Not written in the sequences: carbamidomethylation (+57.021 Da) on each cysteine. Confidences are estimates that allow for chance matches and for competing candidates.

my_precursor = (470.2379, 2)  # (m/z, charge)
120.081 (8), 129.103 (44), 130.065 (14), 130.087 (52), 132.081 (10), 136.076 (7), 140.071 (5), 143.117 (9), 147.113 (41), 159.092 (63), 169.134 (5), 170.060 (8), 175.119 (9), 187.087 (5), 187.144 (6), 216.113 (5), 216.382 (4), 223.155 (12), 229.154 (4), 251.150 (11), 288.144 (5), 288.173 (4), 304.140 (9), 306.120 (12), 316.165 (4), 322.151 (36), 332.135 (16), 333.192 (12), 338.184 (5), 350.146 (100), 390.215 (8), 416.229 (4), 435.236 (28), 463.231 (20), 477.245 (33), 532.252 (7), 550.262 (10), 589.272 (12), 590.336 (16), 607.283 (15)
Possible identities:
1. [Gln->pyro-Glu]-QTHISGWK (firm)
Calculated mass: 938.4610 Da; Mass error: +0.2 ppm; Explained intensity: 78%; Backbone bonds with an ion: 5 of 7
Peak assignments:
* 350.146 = b3
* 159.092 = Imm-W
* 130.087 = y1-17
* 129.103 = y1-18
* 147.113 = y1
* 322.151 = a3
* 477.245 = y4
* 435.236 = a4
* 463.231 = b4
* 332.135 = b3-18
* 607.283 = b6
* 589.272 = b6-18
* 333.192 = y2
* 223.155 = int(HI-28)
* 251.150 = int(HI)
* 550.262 = b5
* 390.215 = y3
* 532.252 = b5-18
* 338.184 = int(HIS)
* 316.165 = y2-17

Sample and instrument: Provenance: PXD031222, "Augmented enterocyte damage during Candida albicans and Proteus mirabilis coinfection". Species listed for the study: Candida albicans and Proteus mirabilis HI4320. The sample: strain: HI4320; medium: KBM cell culture medium; treatment: none (unconditioned medium); time: 5 h. The peptides come from proteins digested with trypsin. Spectra were acquired on Q Exactive HF.